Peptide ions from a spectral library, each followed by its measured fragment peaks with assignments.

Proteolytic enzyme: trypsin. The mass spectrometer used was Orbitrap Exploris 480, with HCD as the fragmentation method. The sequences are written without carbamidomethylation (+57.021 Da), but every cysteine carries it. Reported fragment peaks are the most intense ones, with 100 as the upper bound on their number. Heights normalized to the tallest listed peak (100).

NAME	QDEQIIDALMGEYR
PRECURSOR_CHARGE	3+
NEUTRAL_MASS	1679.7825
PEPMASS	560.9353
         mass intensity (%)    annotation
      120.079            32
      129.101            16
      171.112            32
      175.119            14            y1
      187.759            11
      270.180            44
      338.181            30            y2
      381.011            12
      501.191            23            b4
      524.244            95            y4
      573.334            20
      574.327            21
      596.264            16        b5-H2O
      597.250            15        b5-NH3
      614.269            28            b5
      655.280            87            y5
      736.397            40
      737.397           100
      768.371            18            y6
      798.372            16
      842.386            17            b7
      849.484            21
      850.478            58
      954.425            35            y8
      974.948            14
     1006.578            24
$$$$
Reliability: almost certain